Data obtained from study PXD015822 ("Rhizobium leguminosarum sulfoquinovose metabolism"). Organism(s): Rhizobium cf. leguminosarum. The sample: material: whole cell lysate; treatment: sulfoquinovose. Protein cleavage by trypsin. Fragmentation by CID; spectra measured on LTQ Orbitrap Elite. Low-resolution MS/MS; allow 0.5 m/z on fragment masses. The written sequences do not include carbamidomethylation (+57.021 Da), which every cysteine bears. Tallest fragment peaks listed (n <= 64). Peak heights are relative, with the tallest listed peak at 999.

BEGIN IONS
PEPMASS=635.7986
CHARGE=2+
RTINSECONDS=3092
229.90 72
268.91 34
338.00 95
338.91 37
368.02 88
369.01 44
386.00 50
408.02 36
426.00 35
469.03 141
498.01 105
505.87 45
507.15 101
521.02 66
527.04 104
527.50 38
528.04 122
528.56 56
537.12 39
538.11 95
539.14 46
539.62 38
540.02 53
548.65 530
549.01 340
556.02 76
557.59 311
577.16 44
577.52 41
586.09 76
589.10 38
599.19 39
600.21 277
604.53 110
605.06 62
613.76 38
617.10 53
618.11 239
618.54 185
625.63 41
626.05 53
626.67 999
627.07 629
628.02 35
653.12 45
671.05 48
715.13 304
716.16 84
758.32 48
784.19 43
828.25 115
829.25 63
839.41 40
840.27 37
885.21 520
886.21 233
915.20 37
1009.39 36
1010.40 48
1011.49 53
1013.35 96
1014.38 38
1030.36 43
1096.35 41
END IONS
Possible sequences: {"VGTQGLDMMYR": 0.99}
Mods: none
Calculated mass: 1269.5846 Da
Precursor error: -1.5 ppm
Matched intensity: 52%
Cleavages seen: 9 of 10
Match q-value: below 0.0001
Order not shown by the fragments: Y10-R11
Labelled peaks:
| m/z | ion |
|---|---|
| 229.90 | a3 |
| 338.00 | y2 |
| 368.02 | b4-18 |
| 386.00 | b4 |
| 426.00 | b5-17 |
| 469.03 | y3 |
| 507.15 | y8(2+) |
| 538.11 | b6-18 |
| 556.02 | b6 |
| 557.59 | y9(2+) |
| 586.09 | y10(2+) |
| 600.21 | y4 |
| 626.67 | precursor-18(2+) |
| 653.12 | b7-18 |
| 671.05 | b7 |
| 715.13 | y5 |
| 716.16 | y5+i |
| 784.19 | b8-18 |
| 828.25 | y6 |
| 829.25 | y6+i |
| 885.21 | y7 |
| 886.21 | y7+i |
| 915.20 | b9-18 |
| 1013.35 | y8 |
| 1014.38 | y8+i |